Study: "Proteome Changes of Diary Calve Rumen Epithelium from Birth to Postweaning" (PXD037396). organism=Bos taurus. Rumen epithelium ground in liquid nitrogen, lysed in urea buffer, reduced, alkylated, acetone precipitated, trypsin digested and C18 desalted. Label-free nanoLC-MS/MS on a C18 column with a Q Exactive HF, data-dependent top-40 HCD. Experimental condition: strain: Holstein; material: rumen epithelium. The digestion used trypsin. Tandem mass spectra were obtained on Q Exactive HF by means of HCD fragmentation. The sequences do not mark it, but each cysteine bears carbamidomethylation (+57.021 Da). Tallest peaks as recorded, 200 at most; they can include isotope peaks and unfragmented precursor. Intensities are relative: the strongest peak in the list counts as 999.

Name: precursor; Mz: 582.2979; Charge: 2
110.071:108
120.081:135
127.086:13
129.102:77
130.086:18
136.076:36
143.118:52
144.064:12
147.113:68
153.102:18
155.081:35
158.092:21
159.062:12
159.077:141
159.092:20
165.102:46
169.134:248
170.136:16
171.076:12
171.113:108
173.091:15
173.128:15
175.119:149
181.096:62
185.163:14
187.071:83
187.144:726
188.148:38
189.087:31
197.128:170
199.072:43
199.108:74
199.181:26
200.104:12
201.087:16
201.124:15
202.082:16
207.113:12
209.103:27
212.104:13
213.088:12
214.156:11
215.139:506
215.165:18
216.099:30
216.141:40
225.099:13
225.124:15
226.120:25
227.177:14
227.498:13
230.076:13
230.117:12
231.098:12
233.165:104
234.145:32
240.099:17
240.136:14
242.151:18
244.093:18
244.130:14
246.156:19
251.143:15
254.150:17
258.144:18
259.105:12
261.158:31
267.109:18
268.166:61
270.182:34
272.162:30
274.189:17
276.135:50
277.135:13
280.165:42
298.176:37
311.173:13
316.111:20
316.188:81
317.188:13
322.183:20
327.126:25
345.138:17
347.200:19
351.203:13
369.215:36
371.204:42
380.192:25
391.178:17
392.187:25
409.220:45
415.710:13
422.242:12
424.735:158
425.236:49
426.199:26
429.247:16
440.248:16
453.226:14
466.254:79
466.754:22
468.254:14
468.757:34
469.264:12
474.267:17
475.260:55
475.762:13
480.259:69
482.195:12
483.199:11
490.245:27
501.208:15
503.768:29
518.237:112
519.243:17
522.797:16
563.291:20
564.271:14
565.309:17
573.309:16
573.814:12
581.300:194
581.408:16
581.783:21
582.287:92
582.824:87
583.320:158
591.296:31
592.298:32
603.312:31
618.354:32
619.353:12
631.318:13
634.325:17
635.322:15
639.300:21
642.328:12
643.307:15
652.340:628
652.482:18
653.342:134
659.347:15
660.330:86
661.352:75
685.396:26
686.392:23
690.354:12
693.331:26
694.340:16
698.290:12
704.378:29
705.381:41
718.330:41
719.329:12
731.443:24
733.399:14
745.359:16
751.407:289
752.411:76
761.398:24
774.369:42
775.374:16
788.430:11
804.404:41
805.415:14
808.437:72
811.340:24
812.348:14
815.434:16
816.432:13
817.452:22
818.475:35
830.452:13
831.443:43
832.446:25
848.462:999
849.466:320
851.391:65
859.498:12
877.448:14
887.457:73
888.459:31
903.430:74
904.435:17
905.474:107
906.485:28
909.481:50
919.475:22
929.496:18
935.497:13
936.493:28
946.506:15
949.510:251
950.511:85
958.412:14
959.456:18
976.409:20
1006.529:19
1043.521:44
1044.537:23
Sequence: FISANLPCNK
Match confidence: 55%
Could also be: FQLNPTDTAR isolated at M+1 - 15%
The fragments do not clearly separate these candidates.
What each peak is under the best match:
  120.081 F immonium
  129.102 y1-H2O
  130.086 y1-NH3
  147.113 y1
  233.165 a2
  244.130 y2-NH3
  261.158 b2
  501.208 y4-NH3
  518.237 y4
  519.243 y4 isotope
  631.318 y5
  745.359 y6
  903.430 b8
  904.435 b8 isotope